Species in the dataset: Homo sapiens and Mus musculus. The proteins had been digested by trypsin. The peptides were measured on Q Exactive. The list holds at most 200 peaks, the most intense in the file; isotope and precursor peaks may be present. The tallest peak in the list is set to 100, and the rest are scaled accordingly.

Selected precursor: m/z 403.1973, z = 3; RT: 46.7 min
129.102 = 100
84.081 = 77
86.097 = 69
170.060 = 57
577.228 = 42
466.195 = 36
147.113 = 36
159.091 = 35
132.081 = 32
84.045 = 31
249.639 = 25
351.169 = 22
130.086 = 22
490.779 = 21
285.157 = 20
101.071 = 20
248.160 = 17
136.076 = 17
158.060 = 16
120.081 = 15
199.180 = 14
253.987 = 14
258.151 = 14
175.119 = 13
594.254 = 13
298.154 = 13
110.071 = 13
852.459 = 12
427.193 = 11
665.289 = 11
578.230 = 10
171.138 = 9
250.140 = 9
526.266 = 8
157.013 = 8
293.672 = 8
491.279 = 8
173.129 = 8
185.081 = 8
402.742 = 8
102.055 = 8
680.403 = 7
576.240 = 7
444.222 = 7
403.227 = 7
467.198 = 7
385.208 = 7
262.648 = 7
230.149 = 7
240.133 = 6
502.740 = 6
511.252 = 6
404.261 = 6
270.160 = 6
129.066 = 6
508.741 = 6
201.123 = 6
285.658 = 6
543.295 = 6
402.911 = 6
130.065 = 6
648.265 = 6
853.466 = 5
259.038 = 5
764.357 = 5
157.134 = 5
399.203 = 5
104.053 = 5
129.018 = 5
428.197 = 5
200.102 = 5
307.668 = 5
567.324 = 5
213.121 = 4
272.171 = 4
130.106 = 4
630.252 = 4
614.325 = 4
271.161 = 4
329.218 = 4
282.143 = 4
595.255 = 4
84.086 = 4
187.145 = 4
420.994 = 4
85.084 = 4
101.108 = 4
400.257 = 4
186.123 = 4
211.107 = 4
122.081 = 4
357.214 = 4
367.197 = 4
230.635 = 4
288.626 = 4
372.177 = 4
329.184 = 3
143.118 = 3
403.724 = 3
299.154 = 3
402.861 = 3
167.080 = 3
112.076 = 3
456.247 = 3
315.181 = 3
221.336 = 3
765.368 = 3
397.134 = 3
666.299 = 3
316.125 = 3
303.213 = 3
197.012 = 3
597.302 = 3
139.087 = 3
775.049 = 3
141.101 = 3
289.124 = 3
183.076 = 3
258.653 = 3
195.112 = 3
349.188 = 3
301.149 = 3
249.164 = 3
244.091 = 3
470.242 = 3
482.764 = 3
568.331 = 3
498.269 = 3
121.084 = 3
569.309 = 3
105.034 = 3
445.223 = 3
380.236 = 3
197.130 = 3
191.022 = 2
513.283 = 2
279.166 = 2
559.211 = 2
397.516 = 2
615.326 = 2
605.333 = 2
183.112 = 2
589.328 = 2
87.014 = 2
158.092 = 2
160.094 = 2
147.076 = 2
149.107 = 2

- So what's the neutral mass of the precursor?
  First m/z − 1.00728, then × 3: 1206.570 Da.

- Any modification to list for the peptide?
  No, there is none to report.

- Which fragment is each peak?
  147.113,y1
248.160,y2
351.169,y3
466.195,y4
594.254,y5
665.289,y6
764.357,y7
511.252,y9(2+)
315.181,b2
158.092,b2(2+)
444.222,b3
543.295,b4
614.325,b5
307.668,b5(2+)
129.102,y1-H2O
130.086,y1-NH3
230.149,y2-H2O
167.080,y3-H2O(2+)
576.240,y5-H2O
577.228,y5-NH3
288.626,y5-H2O(2+)
648.265,y6-NH3
502.740,y9-NH3(2+)
298.154,b2-NH3
427.193,b3-NH3
526.266,b4-NH3
597.302,b5-NH3
397.516,precursor-NH3(3+)
357.214,int KEV
84.045,Imm-E-H2O
84.081,Imm-K-NH3
101.071,Imm-Q
101.108,Imm-K
102.055,Imm-E
159.091,Imm-W
85.084,Imm-K-NH3 iso1
130.106,y1-H2O iso1
160.094,Imm-W iso1
249.164,y2 iso1
299.154,b2-NH3 iso1
428.197,b3-NH3 iso1
445.223,b3 iso1
467.198,y4 iso1
578.230,y5-NH3 iso1
595.255,y5 iso1
615.326,b5 iso1

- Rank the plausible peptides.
  WKEVAQDCTK, 99%

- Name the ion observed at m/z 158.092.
  m/z 158.092 is due to b2(2+), that is, the first 2 residues (WK), charge 2+.

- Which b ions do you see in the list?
  b2, b3, b4 and b5.

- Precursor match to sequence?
  Using the theoretical m/z of 403.1974, one obtains an error of -0.2 ppm.